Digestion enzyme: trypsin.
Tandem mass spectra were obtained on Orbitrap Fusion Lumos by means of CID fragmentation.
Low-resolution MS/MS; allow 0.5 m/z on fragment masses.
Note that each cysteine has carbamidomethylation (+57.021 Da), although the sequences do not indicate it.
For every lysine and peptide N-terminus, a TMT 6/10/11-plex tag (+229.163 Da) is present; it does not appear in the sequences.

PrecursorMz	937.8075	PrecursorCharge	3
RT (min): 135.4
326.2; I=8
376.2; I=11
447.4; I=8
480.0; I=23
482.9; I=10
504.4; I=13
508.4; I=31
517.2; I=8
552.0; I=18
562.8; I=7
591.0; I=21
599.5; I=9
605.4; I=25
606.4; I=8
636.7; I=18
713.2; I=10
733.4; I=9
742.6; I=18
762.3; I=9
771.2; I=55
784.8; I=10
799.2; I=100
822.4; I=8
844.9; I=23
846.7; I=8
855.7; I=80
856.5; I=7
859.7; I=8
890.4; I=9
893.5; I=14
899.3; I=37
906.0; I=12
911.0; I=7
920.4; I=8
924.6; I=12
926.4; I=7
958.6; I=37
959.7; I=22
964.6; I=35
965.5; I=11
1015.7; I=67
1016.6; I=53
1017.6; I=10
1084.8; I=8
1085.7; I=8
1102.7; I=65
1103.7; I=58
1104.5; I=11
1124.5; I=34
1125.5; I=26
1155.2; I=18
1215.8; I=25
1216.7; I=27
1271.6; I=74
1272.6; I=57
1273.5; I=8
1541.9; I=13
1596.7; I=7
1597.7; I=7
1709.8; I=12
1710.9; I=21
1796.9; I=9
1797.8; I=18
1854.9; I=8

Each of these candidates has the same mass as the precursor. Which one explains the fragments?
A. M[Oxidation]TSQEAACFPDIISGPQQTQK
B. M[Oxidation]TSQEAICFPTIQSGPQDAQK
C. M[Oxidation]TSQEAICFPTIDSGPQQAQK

Candidate A.

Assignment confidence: confident
Peak labels: y1+ at 376.2; b6++ at 447.4; y6++ at 480.0; b7++ at 482.9; y2+ at 504.4; y7++ at 508.4; y8++ at 552.0; b8++ at 562.8; y3+ at 605.4; y3+ isotope at 606.4; y4+ at 733.4; b11++ at 742.6; y12++ at 771.2; b12++ at 799.2; b5+ at 822.4; y13++ at 844.9; b13-H2O++ at 846.7; b13++ at 855.7; b6+ at 893.5; b14++ at 899.3; y14++ at 924.6; y6+ at 958.6; y6+ isotope at 959.7; b7+ at 964.6; b7+ isotope at 965.5; y7+ at 1015.7; y7+ isotope at 1016.6; y8-H2O+ at 1084.8; y8-NH3+ at 1085.7; y8+ at 1102.7; y8+ isotope at 1103.7; b8+ at 1124.5; b8+ isotope at 1125.5; y9+ at 1215.8; b9+ at 1271.6; b9+ isotope at 1272.6; b12+ at 1596.7; b12+ isotope at 1597.7; b13+ at 1709.8; b14+ at 1796.9